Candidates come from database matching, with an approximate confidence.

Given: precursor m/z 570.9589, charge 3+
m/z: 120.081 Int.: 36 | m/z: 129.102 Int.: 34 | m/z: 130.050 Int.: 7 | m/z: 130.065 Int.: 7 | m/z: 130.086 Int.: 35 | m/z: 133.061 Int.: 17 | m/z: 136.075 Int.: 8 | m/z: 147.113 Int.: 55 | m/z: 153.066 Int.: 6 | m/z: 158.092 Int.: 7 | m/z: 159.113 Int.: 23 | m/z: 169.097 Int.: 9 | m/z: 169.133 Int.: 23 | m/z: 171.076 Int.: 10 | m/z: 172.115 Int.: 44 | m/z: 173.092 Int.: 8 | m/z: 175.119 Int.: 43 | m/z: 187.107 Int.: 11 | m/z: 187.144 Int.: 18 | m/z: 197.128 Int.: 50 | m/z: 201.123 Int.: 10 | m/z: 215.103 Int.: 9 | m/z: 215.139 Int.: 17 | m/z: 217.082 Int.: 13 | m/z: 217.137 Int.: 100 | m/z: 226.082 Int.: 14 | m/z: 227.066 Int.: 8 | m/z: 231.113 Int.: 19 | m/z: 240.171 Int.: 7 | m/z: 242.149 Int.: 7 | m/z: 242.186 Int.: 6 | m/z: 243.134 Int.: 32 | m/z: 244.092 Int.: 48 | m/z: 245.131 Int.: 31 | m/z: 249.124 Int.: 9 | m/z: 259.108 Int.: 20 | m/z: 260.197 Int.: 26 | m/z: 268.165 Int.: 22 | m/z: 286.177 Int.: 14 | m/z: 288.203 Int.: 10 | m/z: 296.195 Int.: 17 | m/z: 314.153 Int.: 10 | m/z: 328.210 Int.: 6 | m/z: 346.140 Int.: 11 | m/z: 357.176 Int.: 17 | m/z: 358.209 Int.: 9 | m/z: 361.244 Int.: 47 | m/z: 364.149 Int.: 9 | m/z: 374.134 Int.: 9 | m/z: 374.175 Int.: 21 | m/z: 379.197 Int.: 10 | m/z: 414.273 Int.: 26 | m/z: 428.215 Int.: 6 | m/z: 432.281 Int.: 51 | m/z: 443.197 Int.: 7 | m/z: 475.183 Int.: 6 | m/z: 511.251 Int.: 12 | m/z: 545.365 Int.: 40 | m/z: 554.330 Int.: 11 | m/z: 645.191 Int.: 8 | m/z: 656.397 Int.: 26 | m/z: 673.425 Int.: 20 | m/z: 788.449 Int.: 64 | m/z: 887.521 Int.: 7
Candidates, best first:
#1 MLEFDTSVDQLATIK | 99%
PTMs: none
Elemental formula: C75H123N17O26S
Precursor error: +0.2 ppm
Intensity explained: 72%
Backbone bonds with an ion: 10 of 14
Species: Priestia megaterium
Neutral mass: 1709.855 Da
Identified fragments: y1 (147.113), y2 (260.197), y3 (361.244), y4 (432.281), y5 (545.365), y6 (673.425), y7 (788.449), y8 (887.521), b2 (245.131), b3 (374.175), y1-H2O (129.102), y1-NH3 (130.086), y2-H2O (242.186), y4-H2O (414.273), y6-NH3 (656.397), y6-H2O²⁺ (328.210), a2 (217.137), internal-SV-CO (159.113), internal-SV-H2O (169.097), internal-AT (173.092), internal-SV (187.107), internal-TI-CO (187.144), internal-TI-H2O (197.128), internal-VD (215.103), internal-TI (215.139), internal-DT (217.082), internal-QL (242.149), internal-LE (243.134), internal-DQ (244.092), internal-LAT-H2O (268.165), internal-LAT (286.177), internal-FDT-H2O (346.140), internal-DQL (357.176), internal-FDT (364.149), internal-DQLA (428.215), Imm-F (120.081)

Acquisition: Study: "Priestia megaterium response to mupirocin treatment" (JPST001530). Organism(s): Priestia megaterium NBRC 15308 = ATCC 14581. Proteomic analysis of Priestia megaterium cells on a Q Exactive mass spectrometer. The sample: strain: NBRC 15308 (ATCC 14581). Digestion protease: trypsin. Acquired on Q Exactive.